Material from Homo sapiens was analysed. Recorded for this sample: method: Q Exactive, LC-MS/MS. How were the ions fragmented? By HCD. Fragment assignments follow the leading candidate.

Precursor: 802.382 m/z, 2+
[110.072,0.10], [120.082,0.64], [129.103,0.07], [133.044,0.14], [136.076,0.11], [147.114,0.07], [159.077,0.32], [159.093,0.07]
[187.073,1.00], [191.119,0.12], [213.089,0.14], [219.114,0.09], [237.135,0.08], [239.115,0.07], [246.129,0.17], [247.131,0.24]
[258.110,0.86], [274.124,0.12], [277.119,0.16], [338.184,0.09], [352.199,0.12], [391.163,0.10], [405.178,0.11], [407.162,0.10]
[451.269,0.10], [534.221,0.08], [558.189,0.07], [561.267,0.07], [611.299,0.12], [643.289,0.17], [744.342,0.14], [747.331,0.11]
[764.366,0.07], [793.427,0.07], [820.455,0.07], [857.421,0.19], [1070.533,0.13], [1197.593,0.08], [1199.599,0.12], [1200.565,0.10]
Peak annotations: 110.07 is immonium H, 120.08 is immonium F, 133.04 is immonium C(cam), 159.08 is a2, 187.07 is b2, 191.12 is internal AF-CO, 219.11 is internal AF, 237.14 is internal HV, 239.12 is internal TH, 246.13 is internal C(cam)L-CO, 247.13 is y2, 258.11 is b3, 274.12 is internal C(cam)L, 277.12 is internal FQ(deam), 338.18 is internal THV, 352.20 is internal LTH, 391.16 is internal FQ(deam)N, 405.18 is b4, 407.16 is y3, 451.27 is internal VLTH, 534.22 is b5, 643.29 is y5, 744.34 is y6, 747.33 is b7, 857.42 is y7, 1070.53 is y9, 1197.59 is b11
Potential peptides:
* DAAFQ(deam)NVLTHVC(cam)LD | 0.99
Elemental formula: C69H106N18O24S | Calculated monoisotopic mass: 1602.7348 Da | Share of listed intensity explained: 83% | Bonds covered: 9 of 13 | Protein's organism: Homo sapiens | Stretches of unproven order: D1-A2, N6-V7, H10-V11, L13-D14